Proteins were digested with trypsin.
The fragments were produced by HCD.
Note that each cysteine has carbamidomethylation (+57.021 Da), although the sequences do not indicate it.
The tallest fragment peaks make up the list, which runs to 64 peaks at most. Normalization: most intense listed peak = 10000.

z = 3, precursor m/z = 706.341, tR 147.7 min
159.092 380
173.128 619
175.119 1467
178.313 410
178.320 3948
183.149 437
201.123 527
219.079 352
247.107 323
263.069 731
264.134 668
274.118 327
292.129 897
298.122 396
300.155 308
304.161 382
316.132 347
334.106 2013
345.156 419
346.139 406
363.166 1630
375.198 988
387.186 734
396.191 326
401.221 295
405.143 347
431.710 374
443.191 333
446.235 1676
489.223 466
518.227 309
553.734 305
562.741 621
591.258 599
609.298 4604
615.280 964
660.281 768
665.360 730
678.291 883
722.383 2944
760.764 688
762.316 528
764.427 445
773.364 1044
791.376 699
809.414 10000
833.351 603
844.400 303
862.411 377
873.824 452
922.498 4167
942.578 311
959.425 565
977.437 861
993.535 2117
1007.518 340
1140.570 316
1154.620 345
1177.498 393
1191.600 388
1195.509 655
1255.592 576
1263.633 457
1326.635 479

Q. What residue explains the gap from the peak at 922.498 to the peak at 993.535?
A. That is a gap of 71.037, so it matches alanine (A) (residue mass 71.037).

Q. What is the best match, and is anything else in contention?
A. QYAPMSIADM[Oxidation]ALSLYAAER
Confidence: 0.98
Alternative assignments: none found

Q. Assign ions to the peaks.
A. y1 175.119; y2 304.161; y3 375.198; y4 446.235; y5 609.298; y6 722.383; y7 809.414; y8 922.498; y9 993.535; y10 1140.570; y11 1255.592; y12 1326.635; b2 292.129; b3 363.166; b5 591.258; b6 678.291; b7 791.376; b8 862.411; b9 977.437; b11 1195.509; y11-CH4SO 1191.600; b2-H2O 274.118; b3-H2O 345.156; b3-NH3 346.139; b4-NH3 443.191; b6-H2O 660.281; b7-H2O 773.364; b8-H2O 844.400; b9-H2O 959.425; b11-H2O 1177.498; a2 264.134; int SI-CO 173.128; int SI 201.123; int MS 219.079; int DM[Oxidation] 263.069; int PMS-H2O 298.122; int IAD 300.155; int PMS 316.132; int ADM[Oxidation] 334.106; int SIAD 387.186; int ADM[Oxidation]A 405.143; int PMSIAD 615.280